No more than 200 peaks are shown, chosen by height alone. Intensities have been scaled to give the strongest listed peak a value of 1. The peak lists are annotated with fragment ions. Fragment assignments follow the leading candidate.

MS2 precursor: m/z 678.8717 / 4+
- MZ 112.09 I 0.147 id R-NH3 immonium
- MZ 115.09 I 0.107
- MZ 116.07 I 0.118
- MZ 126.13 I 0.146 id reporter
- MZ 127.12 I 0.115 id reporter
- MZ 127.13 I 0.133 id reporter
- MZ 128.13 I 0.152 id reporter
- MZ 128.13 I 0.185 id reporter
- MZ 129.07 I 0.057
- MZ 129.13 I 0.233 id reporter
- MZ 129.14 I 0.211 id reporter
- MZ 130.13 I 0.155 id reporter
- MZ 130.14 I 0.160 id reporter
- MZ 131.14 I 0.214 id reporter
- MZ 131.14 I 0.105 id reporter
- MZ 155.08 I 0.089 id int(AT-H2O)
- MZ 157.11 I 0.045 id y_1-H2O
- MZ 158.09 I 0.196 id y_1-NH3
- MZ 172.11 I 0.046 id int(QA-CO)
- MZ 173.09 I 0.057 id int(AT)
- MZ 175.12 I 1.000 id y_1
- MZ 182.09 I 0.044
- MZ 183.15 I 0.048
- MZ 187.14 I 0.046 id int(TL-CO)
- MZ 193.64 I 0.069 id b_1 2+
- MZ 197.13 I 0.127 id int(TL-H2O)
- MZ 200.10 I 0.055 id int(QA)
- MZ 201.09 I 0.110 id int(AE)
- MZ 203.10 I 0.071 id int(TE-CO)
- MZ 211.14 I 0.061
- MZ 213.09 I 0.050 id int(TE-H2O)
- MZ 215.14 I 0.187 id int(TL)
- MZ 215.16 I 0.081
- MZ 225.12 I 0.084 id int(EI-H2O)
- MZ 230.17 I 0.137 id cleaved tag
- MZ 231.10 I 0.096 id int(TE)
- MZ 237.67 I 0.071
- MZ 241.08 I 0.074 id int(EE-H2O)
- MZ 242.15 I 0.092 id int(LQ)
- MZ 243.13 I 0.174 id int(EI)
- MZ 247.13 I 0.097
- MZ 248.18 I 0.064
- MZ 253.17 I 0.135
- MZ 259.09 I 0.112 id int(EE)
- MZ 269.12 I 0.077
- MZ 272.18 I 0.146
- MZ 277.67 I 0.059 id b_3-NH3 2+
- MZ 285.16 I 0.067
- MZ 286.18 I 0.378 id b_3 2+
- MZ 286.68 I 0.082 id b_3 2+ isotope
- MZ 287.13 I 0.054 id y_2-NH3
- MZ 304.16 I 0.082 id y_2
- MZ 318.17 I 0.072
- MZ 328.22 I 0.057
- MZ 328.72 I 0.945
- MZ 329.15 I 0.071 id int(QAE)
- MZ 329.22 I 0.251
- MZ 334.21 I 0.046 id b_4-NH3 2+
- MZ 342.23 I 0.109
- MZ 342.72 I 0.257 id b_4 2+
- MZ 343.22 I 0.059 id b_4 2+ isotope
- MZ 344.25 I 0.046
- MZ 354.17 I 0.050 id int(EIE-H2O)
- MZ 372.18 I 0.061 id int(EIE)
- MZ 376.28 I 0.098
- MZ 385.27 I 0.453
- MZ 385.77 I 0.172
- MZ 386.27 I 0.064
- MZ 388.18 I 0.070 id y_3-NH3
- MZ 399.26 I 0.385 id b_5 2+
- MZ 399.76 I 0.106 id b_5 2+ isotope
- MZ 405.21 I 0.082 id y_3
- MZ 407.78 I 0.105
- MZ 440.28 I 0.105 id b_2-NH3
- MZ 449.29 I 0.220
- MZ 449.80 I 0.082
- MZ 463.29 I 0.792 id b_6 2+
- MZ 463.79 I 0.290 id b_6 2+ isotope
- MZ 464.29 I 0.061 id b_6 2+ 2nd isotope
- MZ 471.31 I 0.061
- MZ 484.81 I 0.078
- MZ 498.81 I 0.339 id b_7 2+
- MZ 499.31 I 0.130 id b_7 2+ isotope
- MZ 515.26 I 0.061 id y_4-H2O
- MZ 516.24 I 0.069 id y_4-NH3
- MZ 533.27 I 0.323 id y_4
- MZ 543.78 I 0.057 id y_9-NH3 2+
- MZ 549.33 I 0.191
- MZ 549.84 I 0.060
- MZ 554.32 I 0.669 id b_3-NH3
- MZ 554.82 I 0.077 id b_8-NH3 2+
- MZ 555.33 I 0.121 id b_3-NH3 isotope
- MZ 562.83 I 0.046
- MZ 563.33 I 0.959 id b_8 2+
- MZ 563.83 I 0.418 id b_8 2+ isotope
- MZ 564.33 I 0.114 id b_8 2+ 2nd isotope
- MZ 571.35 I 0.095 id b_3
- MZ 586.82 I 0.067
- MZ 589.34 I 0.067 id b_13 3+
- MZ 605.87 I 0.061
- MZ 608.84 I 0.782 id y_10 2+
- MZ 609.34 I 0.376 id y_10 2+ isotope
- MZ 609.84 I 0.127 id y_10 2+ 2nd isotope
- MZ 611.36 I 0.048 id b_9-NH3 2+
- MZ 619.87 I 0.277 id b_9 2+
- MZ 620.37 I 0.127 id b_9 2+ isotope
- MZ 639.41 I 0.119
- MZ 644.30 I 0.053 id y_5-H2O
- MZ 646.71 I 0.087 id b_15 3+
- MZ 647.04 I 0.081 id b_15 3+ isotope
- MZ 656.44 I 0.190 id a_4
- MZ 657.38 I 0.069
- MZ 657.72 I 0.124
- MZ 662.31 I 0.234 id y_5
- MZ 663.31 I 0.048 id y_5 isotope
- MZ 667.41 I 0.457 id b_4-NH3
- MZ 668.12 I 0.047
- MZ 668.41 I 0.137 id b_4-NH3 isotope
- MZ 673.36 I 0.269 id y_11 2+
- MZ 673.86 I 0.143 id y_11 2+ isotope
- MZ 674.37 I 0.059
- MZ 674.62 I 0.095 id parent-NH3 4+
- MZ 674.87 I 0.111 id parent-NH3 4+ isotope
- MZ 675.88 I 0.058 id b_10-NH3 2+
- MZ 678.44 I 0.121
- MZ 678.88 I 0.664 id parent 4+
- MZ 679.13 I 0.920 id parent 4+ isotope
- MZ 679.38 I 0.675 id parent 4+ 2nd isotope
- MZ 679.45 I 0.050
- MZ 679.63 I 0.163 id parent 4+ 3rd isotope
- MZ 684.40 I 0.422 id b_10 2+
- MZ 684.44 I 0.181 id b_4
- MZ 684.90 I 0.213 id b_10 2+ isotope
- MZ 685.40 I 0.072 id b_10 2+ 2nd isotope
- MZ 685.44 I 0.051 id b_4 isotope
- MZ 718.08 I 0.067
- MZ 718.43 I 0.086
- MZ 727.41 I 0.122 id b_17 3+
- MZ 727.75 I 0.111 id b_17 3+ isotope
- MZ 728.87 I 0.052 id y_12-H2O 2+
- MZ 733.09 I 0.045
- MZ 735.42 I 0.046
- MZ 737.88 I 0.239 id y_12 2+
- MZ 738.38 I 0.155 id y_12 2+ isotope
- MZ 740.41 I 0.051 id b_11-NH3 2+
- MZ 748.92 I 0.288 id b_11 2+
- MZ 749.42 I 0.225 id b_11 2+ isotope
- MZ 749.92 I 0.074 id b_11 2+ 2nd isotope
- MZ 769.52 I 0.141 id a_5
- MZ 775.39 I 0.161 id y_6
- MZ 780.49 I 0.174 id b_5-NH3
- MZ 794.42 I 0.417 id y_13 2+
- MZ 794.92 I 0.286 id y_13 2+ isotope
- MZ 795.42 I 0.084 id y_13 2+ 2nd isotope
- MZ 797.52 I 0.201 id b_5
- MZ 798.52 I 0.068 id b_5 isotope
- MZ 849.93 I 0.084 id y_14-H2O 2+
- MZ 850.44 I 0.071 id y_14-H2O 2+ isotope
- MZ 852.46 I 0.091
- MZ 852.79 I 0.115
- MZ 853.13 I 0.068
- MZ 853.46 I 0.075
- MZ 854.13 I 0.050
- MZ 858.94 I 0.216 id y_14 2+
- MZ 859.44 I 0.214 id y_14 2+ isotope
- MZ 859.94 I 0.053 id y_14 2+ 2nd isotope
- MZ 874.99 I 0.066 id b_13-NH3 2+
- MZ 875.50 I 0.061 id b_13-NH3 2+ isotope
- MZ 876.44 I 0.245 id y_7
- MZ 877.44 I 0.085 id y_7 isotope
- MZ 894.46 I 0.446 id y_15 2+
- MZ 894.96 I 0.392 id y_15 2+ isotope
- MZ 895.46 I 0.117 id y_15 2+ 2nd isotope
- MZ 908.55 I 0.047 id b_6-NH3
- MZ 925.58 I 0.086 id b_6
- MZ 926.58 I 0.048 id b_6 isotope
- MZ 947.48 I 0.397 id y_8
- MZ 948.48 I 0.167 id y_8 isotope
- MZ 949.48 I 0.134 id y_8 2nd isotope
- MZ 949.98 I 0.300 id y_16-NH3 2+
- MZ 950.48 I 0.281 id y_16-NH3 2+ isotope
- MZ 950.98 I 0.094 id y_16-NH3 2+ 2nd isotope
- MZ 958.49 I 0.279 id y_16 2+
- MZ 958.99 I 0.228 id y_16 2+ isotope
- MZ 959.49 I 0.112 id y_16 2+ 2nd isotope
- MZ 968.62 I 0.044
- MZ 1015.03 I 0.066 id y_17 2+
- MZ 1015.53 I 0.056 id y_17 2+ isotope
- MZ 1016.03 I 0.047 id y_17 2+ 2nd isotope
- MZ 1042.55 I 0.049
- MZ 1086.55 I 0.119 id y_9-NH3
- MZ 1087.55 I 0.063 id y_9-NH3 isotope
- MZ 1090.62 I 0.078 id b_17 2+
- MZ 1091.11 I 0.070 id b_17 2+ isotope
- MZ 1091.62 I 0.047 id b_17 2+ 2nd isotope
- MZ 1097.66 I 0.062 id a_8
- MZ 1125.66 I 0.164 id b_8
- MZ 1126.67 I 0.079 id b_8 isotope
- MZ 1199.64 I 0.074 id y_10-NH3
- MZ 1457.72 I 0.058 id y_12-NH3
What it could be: {"(tmt)-RANLLQAEIEELRATLEQTER": 0.99}
Formula: C112[13C]4H199N34[15N]O39; Share of listed intensity explained: 82%; Cleavages seen: 18 of 20; Measured neutral mass: 2711.458 Da

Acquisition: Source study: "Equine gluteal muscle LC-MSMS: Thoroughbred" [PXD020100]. The material is from Equus caballus. Sample details: strain: Thoroughbred; material: gluteus medius muscle; mixed groups: 5 RER-susceptible and 5 control horses in one TMT11 multiplex. The protein sample was treated with trypsin for digestion. Tandem mass spectra were obtained on Q Exactive HF.